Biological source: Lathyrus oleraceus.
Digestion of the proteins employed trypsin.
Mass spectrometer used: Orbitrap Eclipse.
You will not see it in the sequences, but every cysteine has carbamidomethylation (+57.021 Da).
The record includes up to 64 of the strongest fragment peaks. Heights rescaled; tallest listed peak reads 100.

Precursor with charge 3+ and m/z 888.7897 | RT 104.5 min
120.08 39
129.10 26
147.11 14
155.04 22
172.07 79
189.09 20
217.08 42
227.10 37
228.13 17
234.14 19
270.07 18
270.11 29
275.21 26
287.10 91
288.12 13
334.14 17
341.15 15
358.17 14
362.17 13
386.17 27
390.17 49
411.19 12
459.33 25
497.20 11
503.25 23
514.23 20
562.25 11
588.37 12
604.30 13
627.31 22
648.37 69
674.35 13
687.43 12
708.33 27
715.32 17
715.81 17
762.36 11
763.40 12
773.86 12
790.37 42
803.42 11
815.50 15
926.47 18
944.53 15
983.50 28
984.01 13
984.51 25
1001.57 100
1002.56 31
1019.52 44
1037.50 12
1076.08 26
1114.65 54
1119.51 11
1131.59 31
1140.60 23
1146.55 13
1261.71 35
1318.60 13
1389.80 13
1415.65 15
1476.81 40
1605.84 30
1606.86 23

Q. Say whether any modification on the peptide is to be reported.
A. No, there is none to report.

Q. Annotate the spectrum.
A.
imm F: 120.08
y1-H2O: 129.10
y1: 147.11
b2-NH3: 155.04
b2: 172.07
internal ES-CO: 189.09
internal ES: 217.08
internal VQ: 228.13
b3-NH3: 270.07
y2: 275.21
b3: 287.10
internal ADF: 334.14
a4: 358.17
internal DFV: 362.17
b4: 386.17
y4: 459.33
b5-NH3: 497.20
b5: 514.23
y5: 588.37
b6: 627.31
y6: 687.43
y14++: 803.42
y7: 815.50
y8: 944.53
y17++: 984.01
y17++ iso1: 984.51
y9: 1001.57
y18++: 1019.52
y19++: 1076.08
y10: 1114.65
y20-NH3++: 1131.59
y11: 1261.71
y12: 1389.80
y13: 1476.81
y14: 1605.84

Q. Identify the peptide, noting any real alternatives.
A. NGDVQLADFVESQFLGEQVEAIKK 0.99

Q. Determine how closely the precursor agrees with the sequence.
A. The calculated m/z comes out at 888.7887, for an error of +1.1 ppm.

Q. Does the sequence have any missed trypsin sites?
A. 1 (after K23).